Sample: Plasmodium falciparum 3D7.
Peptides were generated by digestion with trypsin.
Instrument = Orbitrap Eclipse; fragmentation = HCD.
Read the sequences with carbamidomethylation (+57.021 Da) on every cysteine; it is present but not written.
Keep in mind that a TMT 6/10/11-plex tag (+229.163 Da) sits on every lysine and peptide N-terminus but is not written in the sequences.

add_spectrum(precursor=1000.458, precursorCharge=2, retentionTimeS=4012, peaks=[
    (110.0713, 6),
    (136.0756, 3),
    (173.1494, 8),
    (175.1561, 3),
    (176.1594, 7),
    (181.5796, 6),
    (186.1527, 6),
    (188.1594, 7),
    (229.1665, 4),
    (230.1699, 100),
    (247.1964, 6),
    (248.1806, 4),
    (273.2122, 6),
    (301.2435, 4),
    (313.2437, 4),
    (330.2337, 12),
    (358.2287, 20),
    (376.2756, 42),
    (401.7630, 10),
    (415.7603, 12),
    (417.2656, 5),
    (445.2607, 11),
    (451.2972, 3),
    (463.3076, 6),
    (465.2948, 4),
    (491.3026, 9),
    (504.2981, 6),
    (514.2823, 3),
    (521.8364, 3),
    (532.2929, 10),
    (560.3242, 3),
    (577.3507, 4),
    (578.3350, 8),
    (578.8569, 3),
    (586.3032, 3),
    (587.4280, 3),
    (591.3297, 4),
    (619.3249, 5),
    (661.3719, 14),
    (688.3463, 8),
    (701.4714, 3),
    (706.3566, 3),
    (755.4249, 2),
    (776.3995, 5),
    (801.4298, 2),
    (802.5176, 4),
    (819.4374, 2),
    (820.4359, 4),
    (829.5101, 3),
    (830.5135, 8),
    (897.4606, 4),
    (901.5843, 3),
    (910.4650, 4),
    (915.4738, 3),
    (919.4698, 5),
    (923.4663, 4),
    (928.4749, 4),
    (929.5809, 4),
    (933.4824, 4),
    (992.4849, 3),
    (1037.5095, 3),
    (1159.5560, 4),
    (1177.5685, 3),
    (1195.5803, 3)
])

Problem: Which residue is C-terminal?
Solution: That is lysine (K).

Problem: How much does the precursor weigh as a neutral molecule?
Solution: 1998.901 Da, which is the difference m/z − 1.00728 multiplied by 2.

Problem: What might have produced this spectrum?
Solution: QSSSSLNFDM[Oxidation]S[Phospho]DK
Assignment confidence: near certain

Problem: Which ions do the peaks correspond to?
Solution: cleaved tag (230.1699), a1 (330.2337), b1 (358.2287), y1 (376.2756), a2 (417.2656), b2 (445.2607), y2 (491.3026), a3 (504.2981), b3-H2O (514.2823), b3 (532.2929), y3-H3PO4 (560.3242), a4 (591.3297), b4 (619.3249), b5-H2O (688.3463), b5 (706.3566), b6-H2O (801.4298), b6 (819.4374), b7-H2O (915.4738), b7 (933.4824), b9-H2O (1177.5685), b9 (1195.5803)

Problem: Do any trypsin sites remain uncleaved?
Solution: Zero.

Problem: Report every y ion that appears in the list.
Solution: y1 and y2.

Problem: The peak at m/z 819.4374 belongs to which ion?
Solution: m/z 819.4374, ion b6, the first 6 residues (QSSSSL), charge 1+.

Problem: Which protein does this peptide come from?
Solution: Protein phosphatase PPM12, putative (PF3D7_0704800, Q8IC22), residues 357 to 369.